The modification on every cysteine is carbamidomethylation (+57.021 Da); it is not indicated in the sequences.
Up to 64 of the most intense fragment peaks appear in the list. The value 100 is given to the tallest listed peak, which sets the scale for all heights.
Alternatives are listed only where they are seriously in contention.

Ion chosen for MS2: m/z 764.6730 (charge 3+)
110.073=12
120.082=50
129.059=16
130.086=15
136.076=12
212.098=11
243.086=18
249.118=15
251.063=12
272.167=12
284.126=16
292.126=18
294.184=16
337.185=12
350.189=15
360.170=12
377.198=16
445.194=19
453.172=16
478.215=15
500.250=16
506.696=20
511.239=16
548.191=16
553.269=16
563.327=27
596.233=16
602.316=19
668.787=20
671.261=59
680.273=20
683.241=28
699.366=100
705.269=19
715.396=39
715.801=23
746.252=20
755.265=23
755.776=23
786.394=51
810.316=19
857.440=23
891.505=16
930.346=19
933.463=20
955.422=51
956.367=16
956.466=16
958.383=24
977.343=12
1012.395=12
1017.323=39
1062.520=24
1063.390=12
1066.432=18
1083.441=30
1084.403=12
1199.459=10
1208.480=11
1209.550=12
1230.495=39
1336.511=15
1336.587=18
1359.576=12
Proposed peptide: DHLGSNADSDAFEFSPPATADK
How sure: probable
Close rivals: none in contention
Chemical formula: C98H142N26O38
Calculated mass: 2290.9978 Da
Share of listed intensity explained: 39%
Cleavages seen: 7 of 21
Stretches of unproven order: D1-D10, P17-K22
Ions assigned: 110.07 -> immonium H, 120.08 -> immonium F, 130.09 -> y1-NH3, 350.19 -> y7(2+), 506.70 -> b10(2+), 602.32 -> y6, 671.26 -> b13-H2O(2+), 680.27 -> b13(2+), 699.37 -> y7, 786.39 -> y8, 933.46 -> y9, 955.42 -> y19-NH3(2+), 1012.40 -> b10, 1062.52 -> y10, 1083.44 -> b11, 1230.50 -> b12

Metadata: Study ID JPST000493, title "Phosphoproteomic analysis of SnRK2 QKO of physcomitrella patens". Sample details: organism: Physcomitrella patens. For digestion, trypsin was used. Analysis was carried out on TripleTOF 5600.